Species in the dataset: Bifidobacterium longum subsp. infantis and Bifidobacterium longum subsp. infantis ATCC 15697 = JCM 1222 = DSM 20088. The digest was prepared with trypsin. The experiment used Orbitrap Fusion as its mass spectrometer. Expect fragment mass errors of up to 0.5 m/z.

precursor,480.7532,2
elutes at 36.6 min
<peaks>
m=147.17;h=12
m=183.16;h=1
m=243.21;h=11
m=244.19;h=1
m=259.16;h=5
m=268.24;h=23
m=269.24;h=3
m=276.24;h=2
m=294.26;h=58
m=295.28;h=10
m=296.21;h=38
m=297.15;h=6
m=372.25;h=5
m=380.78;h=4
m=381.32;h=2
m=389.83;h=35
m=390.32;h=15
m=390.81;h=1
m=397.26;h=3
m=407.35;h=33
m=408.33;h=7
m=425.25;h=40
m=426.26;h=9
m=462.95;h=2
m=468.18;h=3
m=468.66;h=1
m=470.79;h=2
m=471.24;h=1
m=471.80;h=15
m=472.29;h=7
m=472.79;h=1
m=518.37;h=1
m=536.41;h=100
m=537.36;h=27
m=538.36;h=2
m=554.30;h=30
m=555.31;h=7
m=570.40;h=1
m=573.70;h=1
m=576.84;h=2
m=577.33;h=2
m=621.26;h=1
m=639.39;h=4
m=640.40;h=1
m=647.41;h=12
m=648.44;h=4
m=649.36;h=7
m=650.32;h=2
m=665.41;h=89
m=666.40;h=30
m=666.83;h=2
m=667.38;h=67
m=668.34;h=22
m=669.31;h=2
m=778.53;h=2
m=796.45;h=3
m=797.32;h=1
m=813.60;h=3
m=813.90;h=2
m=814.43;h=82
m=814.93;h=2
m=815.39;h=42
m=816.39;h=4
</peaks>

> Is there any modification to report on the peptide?
The answer is yes: cyclisation to pyroglutamate on the N-terminus.

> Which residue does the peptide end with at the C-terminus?
Lysine, symbol K.

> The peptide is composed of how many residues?
A total of 8 residues.

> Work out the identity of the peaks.
147.17  y_1 +K
294.26  y_2 +F
407.35  y_3 +I
536.41  y_4 +E
665.41  y_5 +E
778.53  y_6 +I
389.83  y_6^2
296.21  b_3 +(pyro)-QAI
425.25  b_4 +E
554.30  b_5 +E
667.38  b_6 +I
814.43  b_7 +F
276.24  y_2-18
647.41  y_5-18
649.36  b_6-18
796.45  b_7-18
268.24  a_3
397.26  a_4
639.39  a_6
471.80  precursor-18^2
426.26  b_4 13C
537.36  y_4 13C
555.31  b_5 13C
666.40  y_5 13C
668.34  b_6 13C
797.32  b_7-18 13C

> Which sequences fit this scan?
(pyro)-QAIEEIFK 99%

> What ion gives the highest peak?
Ion: y_4. m/z: 536.41. Corresponds to the last 4 residues (EIFK), charge 1+.

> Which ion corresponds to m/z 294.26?
It is y_2 at m/z 294.26: the last 2 residues (FK), charge 1+.